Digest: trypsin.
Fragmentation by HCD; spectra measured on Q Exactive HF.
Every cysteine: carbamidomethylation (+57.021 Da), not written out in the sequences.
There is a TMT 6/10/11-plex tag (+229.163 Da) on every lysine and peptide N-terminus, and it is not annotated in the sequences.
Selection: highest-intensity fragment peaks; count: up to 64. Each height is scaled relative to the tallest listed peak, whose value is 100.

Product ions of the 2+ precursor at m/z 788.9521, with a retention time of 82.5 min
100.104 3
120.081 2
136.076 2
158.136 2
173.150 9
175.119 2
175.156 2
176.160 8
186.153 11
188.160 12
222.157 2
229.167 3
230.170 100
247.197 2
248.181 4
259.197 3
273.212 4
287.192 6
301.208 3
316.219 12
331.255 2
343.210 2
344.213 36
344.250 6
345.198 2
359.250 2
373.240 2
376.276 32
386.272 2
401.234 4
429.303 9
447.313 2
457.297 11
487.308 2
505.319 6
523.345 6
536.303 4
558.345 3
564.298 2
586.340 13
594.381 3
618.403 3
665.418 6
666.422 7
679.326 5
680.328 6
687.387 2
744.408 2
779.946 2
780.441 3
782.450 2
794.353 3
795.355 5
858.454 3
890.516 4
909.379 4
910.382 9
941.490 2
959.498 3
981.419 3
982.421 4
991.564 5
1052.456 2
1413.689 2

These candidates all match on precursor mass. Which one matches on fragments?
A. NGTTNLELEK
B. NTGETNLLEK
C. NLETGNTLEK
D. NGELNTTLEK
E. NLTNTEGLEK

Answer: C (NLETGNTLEK). In terms of matched b and y ions, the counts are 6 for A, 5 for B, 12 for C, 7 for D and 7 for E.

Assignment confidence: 0.99
Interpreted peaks:
- 376.276: y(1)
- 505.319: y(2)
- 618.403: y(3)
- 890.516: y(6)
- 991.564: y(7)
- 344.213: b(1)
- 457.297: b(2)
- 586.340: b(3)
- 687.387: b(4)
- 744.408: b(5)
- 858.454: b(6)
- 959.498: b(7)
- 359.250: y(1)-NH3
- 487.308: y(2)-H2O
- 941.490: b(7)-H2O
- 316.219: a(1)
- 429.303: a(2)
- 558.345: a(3)
- 779.946: prec-H2O^2
- 780.441: prec-NH3^2
- 230.170: whole tag
Likely co-fragmented peptide: GGGYDDDAAFK (2+, m/z 787.40): b(3) 401.234, y(2) 523.345, b(4) 564.298, y(3) 594.381, y(4) 665.418, b(5) 679.326, b(6) 794.353, b(7) 909.379